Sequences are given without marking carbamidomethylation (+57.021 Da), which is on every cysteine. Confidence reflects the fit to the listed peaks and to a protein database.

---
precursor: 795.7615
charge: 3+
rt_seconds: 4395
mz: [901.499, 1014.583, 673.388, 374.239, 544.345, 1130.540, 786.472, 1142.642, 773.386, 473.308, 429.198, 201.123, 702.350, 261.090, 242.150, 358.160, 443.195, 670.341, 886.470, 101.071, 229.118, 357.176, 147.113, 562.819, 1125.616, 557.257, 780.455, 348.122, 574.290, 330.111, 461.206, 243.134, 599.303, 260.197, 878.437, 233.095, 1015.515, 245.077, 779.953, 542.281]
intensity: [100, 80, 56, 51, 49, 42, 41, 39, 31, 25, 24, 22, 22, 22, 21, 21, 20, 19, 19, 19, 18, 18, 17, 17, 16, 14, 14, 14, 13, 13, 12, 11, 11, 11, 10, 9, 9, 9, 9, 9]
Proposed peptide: MESILQALEDIQLDLEAVNIK, high
Modifications: none | Molecular formula: C104H177N25O36S | Mass error: +4.9 ppm | Share of listed intensity explained: 91% | Protein match: Testis-specific Y-encoded-like protein 2 (TSPYL2, Q9H2G4) | Protein positions: 212-232 | Protein's organism: Homo sapiens | Precursor neutral mass: 2384.263 Da
Peak labels:
y8: 901.50
y9: 1014.58
y6: 673.39
y3: 374.24
y5: 544.35
b10: 1130.54
y7: 786.47
y10: 1142.64
b7: 773.39
y4: 473.31
int ALED: 429.20
int SI: 201.12
b6: 702.35
b2: 261.09
int LQ: 242.15
int LED: 358.16
b4-H2O: 443.20
b8: 886.47
immonium Q: 101.07
int DI: 229.12
int DIQ: 357.18
y1: 147.11
y10-H2O^2: 562.82
y10-NH3: 1125.62
b3: 348.12
b5: 574.29
b3-H2O: 330.11
b4: 461.21
int LE: 243.13
y2: 260.20
a2: 233.10
b9: 1015.52
int ED: 245.08

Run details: Material from Homo sapiens was analysed. Conditions of this sample: strain: U2OS; material: cells; extract: SUMO-modified peptides enriched; method: Q Exactive HF, fractionated; fraction: fraction 6. Digestion protease: trypsin. Fragmentation was carried out by HCD.